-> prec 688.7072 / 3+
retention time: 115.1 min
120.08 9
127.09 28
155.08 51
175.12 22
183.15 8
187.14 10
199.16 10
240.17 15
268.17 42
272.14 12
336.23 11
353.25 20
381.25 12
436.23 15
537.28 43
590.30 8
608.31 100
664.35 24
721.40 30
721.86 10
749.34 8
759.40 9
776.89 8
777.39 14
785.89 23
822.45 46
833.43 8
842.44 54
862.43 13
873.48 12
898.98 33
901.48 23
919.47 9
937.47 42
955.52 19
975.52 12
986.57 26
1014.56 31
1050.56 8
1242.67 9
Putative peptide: GPLLLQDAALIDTLATFNR with a sodium ion in place of a proton (+21.982 Da); the site is not settled
Confidence: very likely, 90%
Neutral mass: 2063.100 Da
Peak assignments:
175.12 y1
436.23 y3
537.28 y4
608.31 y5
721.40 y6
822.45 y7
937.47 y8
1050.56 y9
721.86 y13++
785.89 y14++
842.44 y15++
898.98 y16++
955.52 y17++
155.08 b2
268.17 b3
381.25 b4
759.40 b7
901.48 b9
1014.56 b10
1242.67 b12
272.14 y2-NH3
590.30 y5-H2O
919.47 y8-H2O
776.89 y14-H2O++
777.39 y14-NH3++
833.43 y15-H2O++
127.09 a2
240.17 a3
353.25 a4
873.48 a9
986.57 a10
120.08 Imm-F

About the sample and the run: The sample comes from Cercospora armoraciae. Conditions of this sample: material: hyphal exudate droplets; medium: potato dextrose agar; time: 20 days growth. Digest: trypsin. Instrument | Orbitrap Fusion Lumos.